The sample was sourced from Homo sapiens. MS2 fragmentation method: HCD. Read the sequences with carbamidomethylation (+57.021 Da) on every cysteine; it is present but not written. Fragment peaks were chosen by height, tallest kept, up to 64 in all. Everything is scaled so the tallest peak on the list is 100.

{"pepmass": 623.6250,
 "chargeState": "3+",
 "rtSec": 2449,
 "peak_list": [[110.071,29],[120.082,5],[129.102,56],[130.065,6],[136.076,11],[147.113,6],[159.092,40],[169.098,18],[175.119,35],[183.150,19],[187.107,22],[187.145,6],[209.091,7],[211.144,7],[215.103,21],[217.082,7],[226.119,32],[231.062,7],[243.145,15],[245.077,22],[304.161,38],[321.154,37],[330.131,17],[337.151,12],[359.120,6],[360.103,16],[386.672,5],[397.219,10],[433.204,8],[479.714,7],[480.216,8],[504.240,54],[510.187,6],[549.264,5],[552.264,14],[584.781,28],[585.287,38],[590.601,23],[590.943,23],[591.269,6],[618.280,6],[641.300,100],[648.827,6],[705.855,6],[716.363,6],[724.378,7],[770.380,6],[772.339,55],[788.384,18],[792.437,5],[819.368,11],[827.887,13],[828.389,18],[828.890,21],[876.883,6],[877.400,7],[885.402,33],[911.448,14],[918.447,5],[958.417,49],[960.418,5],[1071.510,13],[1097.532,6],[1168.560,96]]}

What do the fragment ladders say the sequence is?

Charge 3+ and m/z 623.6250 put the neutral mass of the precursor at 1867.853 Da.

y-ion ladder, read starting at the C-terminus, from H2O plus a proton (19.018):
y1 175.119: +156.101 = R
y2 304.161: +129.042 = E
y3 433.204: +129.043 = E
y4 504.240: +71.036 = A
y5 641.300: +137.060 = H
y6 772.339: +131.039 = M
y7 958.417: +186.078 = W
y8 1071.510: +113.093 = L/I
y9 1168.560: +97.050 = P
Between the last y ion and the whole peptide (MH+): 700.30 = a stretch of undetermined residues

b series, reading in from the N-terminus, initial value a proton (1.007):
b2 215.103: +214.096 = a gap consistent with D + V
b3 330.131: +115.028 = D
b ion 911.448: +581.317 = a stretch of undetermined residues
b ion 1097.532: +186.084 = W

Across the two ladders, b 330.131 to the complement of y 1168.560: 371.18 = a stretch of undetermined residues

From these steps alone: (214.096 Da)D(371.18 Da)PLWMHAEER. I and L are not distinguished.

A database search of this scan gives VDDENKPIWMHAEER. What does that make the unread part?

VD weighs 214.095, for the gap of 214.096.
ENK weighs 371.180, for the gap of 371.18.
Whole peptide: calculated 1867.852 Da, measured 1867.853.

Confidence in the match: confident, 99%
Peak annotations:
- 110.071: imm. H
- 159.092: imm. W
- 175.119: y1+
- 183.150: internal PI-CO
- 187.107: a2+
- 211.144: internal PI
- 215.103: b2+
- 217.082: internal DE-CO
- 231.062: internal DD
- 243.145: internal NK
- 245.077: internal DE
- 304.161: y2+
- 321.154: y5++
- 330.131: b3+
- 359.120: internal DEN
- 360.103: internal DDE
- 386.672: y6++
- 433.204: y3+
- 479.714: y7++
- 480.216: y7++ iso1
- 504.240: y4+
- 549.264: b9++
- 584.781: y9++
- 585.287: y9++ iso1
- 590.601: y14+++
- 641.300: y5+
- 648.827: y10++
- 705.855: y11++
- 770.380: y12++
- 772.339: y6+
- 819.368: y13-NH3++
- 827.887: y13++
- 828.389: y13++ iso1
- 828.890: y13++ iso2
- 876.883: y14-NH3++
- 885.402: y14++
- 911.448: b8+
- 958.417: y7+
- 1071.510: y8+
- 1097.532: b9+
- 1168.560: y9+